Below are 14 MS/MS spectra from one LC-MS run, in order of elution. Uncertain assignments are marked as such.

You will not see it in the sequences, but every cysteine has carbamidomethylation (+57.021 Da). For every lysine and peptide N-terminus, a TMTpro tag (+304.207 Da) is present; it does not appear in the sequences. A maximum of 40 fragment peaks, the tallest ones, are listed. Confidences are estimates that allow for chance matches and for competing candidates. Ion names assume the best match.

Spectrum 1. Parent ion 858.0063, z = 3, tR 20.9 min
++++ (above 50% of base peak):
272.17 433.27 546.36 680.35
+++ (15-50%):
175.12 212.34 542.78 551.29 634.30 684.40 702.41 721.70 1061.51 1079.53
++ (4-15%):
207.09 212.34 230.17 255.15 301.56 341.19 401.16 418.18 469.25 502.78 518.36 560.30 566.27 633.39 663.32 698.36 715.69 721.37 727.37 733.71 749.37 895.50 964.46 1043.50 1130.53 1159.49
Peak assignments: 175.12 [y1 +R] | 272.17 [y2 +P] | 433.27 [b1 +Q] | 546.36 [b2 +L] | 633.39 [b3 +S] | 255.15 [y2-NH3] | 341.19 [y3-H3PO4] | 469.25 [y4-H3PO4] | 680.35 [y6-H3PO4] | 1159.49 [y10-H3PO4] | 702.41 [b4-H3PO4] | 1130.53 [b7-H2O] | 518.36 [a2]
Suggested sequence: QLSS(ph)PNHS(ph)PSQS(ph)PNQS(ph)PR [85%]; else QLSS(ph)PNHS(ph)PS(ph)QSPNQS(ph)PR [10%]
The site of the modification is ambiguous.

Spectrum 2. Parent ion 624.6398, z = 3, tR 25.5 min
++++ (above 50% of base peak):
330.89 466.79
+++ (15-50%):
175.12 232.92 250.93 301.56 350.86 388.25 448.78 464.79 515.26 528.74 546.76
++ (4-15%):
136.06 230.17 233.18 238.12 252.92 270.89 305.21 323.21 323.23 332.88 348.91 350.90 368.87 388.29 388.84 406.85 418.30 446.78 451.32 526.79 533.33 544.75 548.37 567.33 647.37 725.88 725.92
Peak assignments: 175.12 [y1 +R] | 515.26 [y4 +PQD] | 418.30 [b1 +L] | 533.33 [b2 +D] | 647.37 [b3 +N] | 305.21 [intact tag]
Suggested sequence: LDNVGETRS(ph)PQDR picked at isotope +1 [60%]; else LDNVGET(ph)RSPQDR picked at isotope +1 [10%]
The site of the modification is ambiguous.

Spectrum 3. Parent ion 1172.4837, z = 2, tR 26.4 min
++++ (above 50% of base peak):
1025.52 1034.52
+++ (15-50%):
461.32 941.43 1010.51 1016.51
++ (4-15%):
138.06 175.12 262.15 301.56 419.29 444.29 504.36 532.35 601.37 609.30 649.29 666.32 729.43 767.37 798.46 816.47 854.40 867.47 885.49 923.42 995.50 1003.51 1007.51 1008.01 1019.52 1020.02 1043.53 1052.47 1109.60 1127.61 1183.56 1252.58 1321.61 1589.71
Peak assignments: 175.12 [y1 +R] | 262.15 [y2 +S] | 609.30 [y5 +PSY] | 666.32 [y6 +G] | 767.37 [y7 +T] | 854.40 [y8 +S] | 941.43 [y9 +S] | 1183.56 [y11 +LE] | 461.32 [b1 +R] | 532.35 [b2 +A] | 649.29 [y6-NH3] | 923.42 [y9-H2O] | 1052.47 [y10-H2O] | 1252.58 [y12-H3PO4] | 601.37 [b3-H3PO4] | 729.43 [b4-H3PO4] | 504.36 [a2]
Suggested sequence: RAS(ph)QS(ph)S(ph)LESSTGPSYSR [90%]

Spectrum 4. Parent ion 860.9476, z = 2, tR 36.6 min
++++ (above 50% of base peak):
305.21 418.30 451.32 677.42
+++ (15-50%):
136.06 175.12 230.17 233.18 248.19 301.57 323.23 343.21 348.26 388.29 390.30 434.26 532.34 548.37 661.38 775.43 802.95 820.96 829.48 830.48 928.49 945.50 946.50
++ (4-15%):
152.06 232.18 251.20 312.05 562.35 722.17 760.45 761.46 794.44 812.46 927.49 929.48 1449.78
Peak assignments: 451.32 [y1 +K] | 677.42 [y3 +PE] | 418.30 [b1 +L] | 532.34 [b2 +N] | 661.38 [b3 +E] | 775.43 [b4 +N] | 562.35 [y2-H2O] | 760.45 [y4-H3PO4] | 945.50 [b6-H3PO4] | 390.30 [a1] | 305.21 [intact tag] | 761.46 [y4-H3PO4 isotope] | 946.50 [b6-H3PO4 isotope]
Suggested sequence: LNENST(ph)PEK picked at isotope +1 [85%]; else LNENS(ph)TPEK picked at isotope +1 [5%]
The site of the modification is ambiguous.

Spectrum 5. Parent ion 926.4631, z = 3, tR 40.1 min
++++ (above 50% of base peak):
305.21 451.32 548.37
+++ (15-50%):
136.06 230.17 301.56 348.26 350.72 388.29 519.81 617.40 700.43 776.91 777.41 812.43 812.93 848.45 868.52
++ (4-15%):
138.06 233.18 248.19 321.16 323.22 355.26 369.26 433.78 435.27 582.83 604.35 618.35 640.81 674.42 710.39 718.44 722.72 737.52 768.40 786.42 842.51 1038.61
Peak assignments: 451.32 [y1 +K] | 548.37 [y2 +P] | 737.52 [b1 +K] | 369.26 [b1++] | 433.78 [b2++ +E] | 1038.61 [b4 +GD] | 519.81 [b4++] | 617.40 [y3-H3PO4] | 718.44 [y4-H3PO4] | 582.83 [b6-H3PO4++] | 618.35 [b7-H3PO4++] | 776.91 [b10-H3PO4++] | 812.43 [b11-H3PO4++] | 305.21 [intact tag] | 777.41 [b10-H3PO4++ isotope] | 812.93 [b11-H3PO4++ isotope]
Suggested sequence: KEGDGS(ph)ATTDAAPATS(ph)PK picked at isotope +1 [95%]

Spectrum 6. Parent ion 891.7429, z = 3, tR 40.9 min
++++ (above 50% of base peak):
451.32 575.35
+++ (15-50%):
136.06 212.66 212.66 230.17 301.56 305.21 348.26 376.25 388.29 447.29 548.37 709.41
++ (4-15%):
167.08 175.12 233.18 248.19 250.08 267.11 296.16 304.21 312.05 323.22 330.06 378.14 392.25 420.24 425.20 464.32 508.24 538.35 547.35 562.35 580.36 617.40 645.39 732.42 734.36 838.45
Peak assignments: 451.32 [y1 +K] | 580.36 [y2 +E] | 709.41 [y3 +E] | 838.45 [y4 +E] | 376.25 [b1 +A] | 447.29 [b2 +A] | 575.35 [b3 +Q] | 562.35 [y2-H2O] | 348.26 [a1] | 547.35 [a3] | 305.21 [intact tag]
Suggested sequence: AAQPPT(ph)ETAES(ph)SQAEEEK picked at isotope +2 [20%]; else AAQPPT(ph)ETAESS(ph)QAEEEK picked at isotope +2 [20%]; else AAQPPT(ph)ET(ph)AESSQAEEEK picked at isotope +2 [15%]; else AAQPPTET(ph)AES(ph)SQAEEEK picked at isotope +2 [15%]
The site of the modification is ambiguous.

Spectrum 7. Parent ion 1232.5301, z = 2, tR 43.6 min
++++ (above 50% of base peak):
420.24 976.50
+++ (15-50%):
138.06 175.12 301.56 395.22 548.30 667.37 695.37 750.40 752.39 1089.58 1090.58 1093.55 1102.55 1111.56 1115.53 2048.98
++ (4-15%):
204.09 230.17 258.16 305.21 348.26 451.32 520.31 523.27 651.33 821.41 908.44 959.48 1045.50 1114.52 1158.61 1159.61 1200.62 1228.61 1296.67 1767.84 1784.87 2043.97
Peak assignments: 175.12 [y1 +R] | 420.24 [b1 +D] | 548.30 [b2 +Q] | 695.37 [b3 +F] | 752.39 [b4 +G] | 258.16 [y2-CH4SO] | 395.22 [y3-CH4SO] | 523.27 [y4-CH4SO] | 651.33 [y5-CH4SO] | 750.40 [y6-CH4SO] | 976.50 [y8-CH4SO] | 1089.58 [y9-CH4SO] | 821.41 [b5-H3PO4] | 908.44 [b6-H3PO4] | 1045.50 [b7-H3PO4] | 520.31 [a2] | 667.37 [a3] | 305.21 [intact tag] | 1090.58 [y9-CH4SO isotope]
Suggested sequence: DQFGS(ph)SHS(ph)LPEVQQHM(ox)R picked at isotope +1 [50%]; else DQFGSS(ph)HS(ph)LPEVQQHM(ox)R picked at isotope +1 [40%]
The site of the modification is ambiguous.

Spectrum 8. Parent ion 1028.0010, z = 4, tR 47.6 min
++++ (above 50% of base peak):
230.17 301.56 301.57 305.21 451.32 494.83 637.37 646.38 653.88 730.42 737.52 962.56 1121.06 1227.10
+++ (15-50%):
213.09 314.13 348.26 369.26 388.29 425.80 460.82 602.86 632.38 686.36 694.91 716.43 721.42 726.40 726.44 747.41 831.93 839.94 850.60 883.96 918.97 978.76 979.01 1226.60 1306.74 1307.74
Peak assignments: 451.32 [y1 +K] | 962.56 [y6] | 1306.74 [y9 +TSR] | 653.88 [y9++] | 839.94 [y13++] | 918.97 [y15++ +AS] | 1226.60 [y22++] | 737.52 [b1 +K] | 369.26 [b1++] | 850.60 [b2 +L] | 425.80 [b2++] | 314.13 [PDT internal] | 305.21 [intact tag] | 1227.10 [y22++ isotope] | 1307.74 [y9 isotope]
Suggested sequence: KLSS(ph)SES(ph)PAPDTGSSAASGEADTSRPGTQQK picked at isotope +2 [25%]; else KLSSS(ph)ES(ph)PAPDTGSSAASGEADTSRPGTQQK picked at isotope +2 [25%]; else KLS(ph)SSES(ph)PAPDTGSSAASGEADTSRPGTQQK picked at isotope +2 [15%]; else KLSS(ph)S(ph)ESPAPDTGSSAASGEADTSRPGTQQK picked at isotope +2 [5%]
The site of the modification is ambiguous.

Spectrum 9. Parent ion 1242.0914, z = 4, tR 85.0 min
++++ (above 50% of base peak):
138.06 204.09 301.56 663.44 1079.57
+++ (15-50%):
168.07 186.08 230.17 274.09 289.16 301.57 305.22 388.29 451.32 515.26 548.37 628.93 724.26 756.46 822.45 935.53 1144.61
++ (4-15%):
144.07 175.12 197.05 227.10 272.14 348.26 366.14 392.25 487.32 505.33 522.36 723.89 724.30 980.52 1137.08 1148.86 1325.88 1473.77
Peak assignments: 175.12 [y1 +R] | 289.16 [y2 +N] | 515.26 [y4 +PE] | 822.45 [y7 +PPI] | 935.53 [y8 +I] | 723.89 [y12++] | 1079.57 [y19++] | 1137.08 [y20++ +D] | 392.25 [b1 +S] | 628.93 [b3++ +KK] | 272.14 [y2-NH3] | 1325.88 [b4-H3PO4] | 663.44 [b4-H3PO4++] | 305.22 [intact tag]
Suggested sequence: SKKS(ph)PS(ph)S(ph)ES(ph)EAENVDAQPQSTVRPEEIPPIPENR [80%]

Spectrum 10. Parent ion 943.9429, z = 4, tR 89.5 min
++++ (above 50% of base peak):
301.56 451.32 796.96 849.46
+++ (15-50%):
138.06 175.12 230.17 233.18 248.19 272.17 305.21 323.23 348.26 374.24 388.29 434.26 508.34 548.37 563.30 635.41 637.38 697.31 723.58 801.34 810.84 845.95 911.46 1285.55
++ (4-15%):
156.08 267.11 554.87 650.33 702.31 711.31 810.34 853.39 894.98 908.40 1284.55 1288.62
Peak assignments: 451.32 [y1 +K] | 508.34 [y2 +G] | 637.38 [y3 +E] | 849.46 [y5 +PD] | 845.95 [y9++] | 434.26 [b1 +E] | 563.30 [b2 +E] | 650.33 [b3 +S] | 796.96 [y9-H3PO4++] | 1284.55 [b9-H3PO4] | 711.31 [b10-H3PO4++] | 305.21 [intact tag] | 1285.55 [b9-H3PO4 isotope]
Suggested sequence: EESYES(ph)SGEHESLTMES(ph)LKPDEGK picked at isotope +2 [40%]; else EESYESS(ph)GEHESLTMES(ph)LKPDEGK picked at isotope +2 [30%]; else EES(ph)YESSGEHESLTMES(ph)LKPDEGK picked at isotope +2 [5%]
The site of the modification is ambiguous.

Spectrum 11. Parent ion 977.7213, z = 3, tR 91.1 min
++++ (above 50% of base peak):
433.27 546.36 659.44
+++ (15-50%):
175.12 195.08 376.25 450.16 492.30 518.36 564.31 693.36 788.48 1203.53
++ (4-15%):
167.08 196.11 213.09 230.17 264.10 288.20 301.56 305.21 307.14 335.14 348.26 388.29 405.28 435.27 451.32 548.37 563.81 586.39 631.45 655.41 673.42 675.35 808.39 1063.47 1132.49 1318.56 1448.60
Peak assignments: 175.12 [y1 +R] | 288.20 [y2 +I] | 435.27 [y3 +F] | 564.31 [y4 +E] | 693.36 [y5 +E] | 808.39 [y6 +D] | 433.27 [b1 +Q] | 546.36 [b2 +I] | 659.44 [b3 +I] | 788.48 [b4 +E] | 675.35 [y5-H2O] | 1063.47 [y9-H3PO4] | 405.28 [a1] | 518.36 [a2] | 631.45 [a3] | 305.21 [intact tag]
Suggested sequence: QIIEM(ox)S(ph)ADEDAS(ph)GS(ph)EDEEFIR [80%]

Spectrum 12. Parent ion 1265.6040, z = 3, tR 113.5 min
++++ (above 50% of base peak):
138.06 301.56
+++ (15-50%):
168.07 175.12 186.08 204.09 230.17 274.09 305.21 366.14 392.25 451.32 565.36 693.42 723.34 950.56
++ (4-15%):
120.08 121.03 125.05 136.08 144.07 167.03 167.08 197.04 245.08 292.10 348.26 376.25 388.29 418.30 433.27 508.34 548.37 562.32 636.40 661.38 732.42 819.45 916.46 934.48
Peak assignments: 451.32 [y1 +K] | 508.34 [y2 +G] | 565.36 [y3 +G] | 636.40 [y4 +A] | 693.42 [y5 +G] | 950.56 [y8 +GTV] | 392.25 [b1 +S] | 562.32 [b3-H3PO4] | 661.38 [b4-H3PO4] | 934.48 [b7-H3PO4] | 136.08 [Imm-Y] | 305.21 [intact tag]
Suggested sequence: STS(ph)VSGEIYTLEHNDGSQS(ph)DTAVGTVGAGGK picked at isotope +2 [10%]; else STS(ph)VSGEIYTLEHNDGS(ph)QSDTAVGTVGAGGK picked at isotope +2 [10%]; else STS(ph)VSGEIYTLEHNDGSQSDT(ph)AVGTVGAGGK picked at isotope +2 [10%]; else STSVS(ph)GEIYTLEHNDGSQS(ph)DTAVGTVGAGGK picked at isotope +2 [5%]
The site of the modification is ambiguous.

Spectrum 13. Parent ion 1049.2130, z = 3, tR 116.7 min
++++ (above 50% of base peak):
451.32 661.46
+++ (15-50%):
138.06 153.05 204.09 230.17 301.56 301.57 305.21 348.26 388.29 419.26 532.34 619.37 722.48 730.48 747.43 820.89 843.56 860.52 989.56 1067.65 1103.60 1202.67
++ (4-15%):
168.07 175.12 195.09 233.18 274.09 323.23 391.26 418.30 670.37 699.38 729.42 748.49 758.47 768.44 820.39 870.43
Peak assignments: 451.32 [y1 +K] | 661.46 [y3 +PL] | 419.26 [b1 +N] | 532.34 [b2 +L] | 619.37 [b3 +S] | 747.43 [b4 +Q] | 860.52 [b5 +I] | 989.56 [b6 +E] | 1103.60 [b7 +N] | 1202.67 [b8 +V] | 670.37 [b9++ +H] | 820.39 [b11++ +GY(ph)] | 730.48 [y4-H3PO4] | 843.56 [y5-H3PO4] | 1067.65 [y7-H3PO4] | 729.42 [b4-H2O] | 391.26 [a1] | 195.09 [HG internal] | 305.21 [intact tag] | 820.89 [b11++ isotope]
Suggested sequence: NLSQIENVHGY(ph)VLQSHIS(ph)PLK picked at isotope +1 [95%]

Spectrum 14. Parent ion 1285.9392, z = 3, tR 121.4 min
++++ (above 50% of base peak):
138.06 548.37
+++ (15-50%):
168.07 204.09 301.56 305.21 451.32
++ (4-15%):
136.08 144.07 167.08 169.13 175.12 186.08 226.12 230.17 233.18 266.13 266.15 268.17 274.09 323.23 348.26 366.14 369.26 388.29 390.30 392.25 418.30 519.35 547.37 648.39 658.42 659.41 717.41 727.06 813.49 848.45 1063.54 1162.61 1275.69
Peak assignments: 451.32 [y1 +K] | 548.37 [y2 +P] | 813.49 [y4 +HQ] | 418.30 [b1 +L] | 519.35 [b2 +T] | 648.39 [b3 +E] | 658.42 [y3-H2O] | 659.41 [y3-NH3] | 717.41 [b4-H3PO4] | 848.45 [b5-H3PO4] | 390.30 [a1] | 268.17 [PVA internal] | 305.21 [intact tag]
Suggested sequence: LTES(ph)MT(ph)NVLEGDSM(ox)DQDVESPVAIHQPK picked at isotope +1 [40%]; else LTES(ph)M(ox)TNVLEGDSMDQDVES(ph)PVAIHQPK picked at isotope +1 [25%]; else LTES(ph)M(ox)TNVLEGDS(ph)MDQDVESPVAIHQPK picked at isotope +1 [10%]; else LTES(ph)M(ox)T(ph)NVLEGDSMDQDVESPVAIHQPK picked at isotope +1 [10%]
The site of the modification is ambiguous.

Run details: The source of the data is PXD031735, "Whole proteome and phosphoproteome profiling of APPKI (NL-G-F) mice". The sample material stems from Mus musculus. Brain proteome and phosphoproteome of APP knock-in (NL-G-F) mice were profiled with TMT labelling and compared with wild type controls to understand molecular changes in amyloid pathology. Sample details: material: brain. The protease here was trypsin. The peptide ions were fragmented by HCD; the mass spectrometer was Q Exactive HF.